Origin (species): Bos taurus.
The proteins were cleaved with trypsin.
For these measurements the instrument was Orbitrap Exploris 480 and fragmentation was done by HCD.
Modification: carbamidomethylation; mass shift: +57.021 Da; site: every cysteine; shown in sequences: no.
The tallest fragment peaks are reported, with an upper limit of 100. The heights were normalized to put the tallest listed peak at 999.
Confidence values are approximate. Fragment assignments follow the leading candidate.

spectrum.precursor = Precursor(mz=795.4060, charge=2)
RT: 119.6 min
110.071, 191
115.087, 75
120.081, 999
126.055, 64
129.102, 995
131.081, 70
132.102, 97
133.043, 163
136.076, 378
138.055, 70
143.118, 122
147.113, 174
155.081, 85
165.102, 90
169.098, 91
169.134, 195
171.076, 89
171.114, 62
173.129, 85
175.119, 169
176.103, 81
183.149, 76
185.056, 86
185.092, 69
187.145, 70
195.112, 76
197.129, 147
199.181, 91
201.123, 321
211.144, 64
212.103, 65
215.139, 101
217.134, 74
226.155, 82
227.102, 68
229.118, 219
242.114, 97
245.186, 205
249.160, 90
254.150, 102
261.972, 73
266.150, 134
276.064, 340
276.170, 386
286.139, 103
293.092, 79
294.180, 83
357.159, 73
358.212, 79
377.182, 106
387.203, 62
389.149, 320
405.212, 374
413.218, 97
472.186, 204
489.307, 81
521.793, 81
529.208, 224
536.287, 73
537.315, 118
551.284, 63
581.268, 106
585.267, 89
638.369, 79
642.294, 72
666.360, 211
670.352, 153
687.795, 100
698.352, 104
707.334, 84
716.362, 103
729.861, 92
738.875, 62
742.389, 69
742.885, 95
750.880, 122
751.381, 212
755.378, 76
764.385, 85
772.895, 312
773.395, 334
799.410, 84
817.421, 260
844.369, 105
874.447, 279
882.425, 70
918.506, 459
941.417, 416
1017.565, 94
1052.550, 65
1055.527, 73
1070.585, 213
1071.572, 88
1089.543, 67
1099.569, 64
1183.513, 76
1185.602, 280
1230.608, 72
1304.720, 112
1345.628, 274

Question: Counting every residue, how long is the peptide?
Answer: Length: 14 residues.

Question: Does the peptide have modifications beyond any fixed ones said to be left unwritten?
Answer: No reportable modification.

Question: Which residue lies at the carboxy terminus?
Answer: Leucine or isoleucine, written L/I.

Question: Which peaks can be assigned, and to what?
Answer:
132.10,y1
245.19,y2
716.36,y6
773.40,y7
1185.60,y11
276.17,b2
405.21,b3
670.35,b6
817.42,b7
874.45,b8
1070.59,b10
1230.61,b11
1345.63,b12
729.86,b13^2
698.35,y6-18
755.38,y7-18
387.20,b3-18
799.41,b7-18
1052.55,b10-18
254.15,int. GPV
266.15,int. PPA
357.16,int. PVC
389.15,int. CDL
413.22,int. PPAF
472.19,int. PVCD
585.27,int. PVCDL
120.08,Imm-F
133.04,Imm-C(cam)

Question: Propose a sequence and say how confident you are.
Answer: FKEPPAFGPVCDLL
Confidence: firm

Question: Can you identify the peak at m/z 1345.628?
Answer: m/z 1345.628 is b12: the first 12 residues (FKEPPAFGPVCD), charge 1+.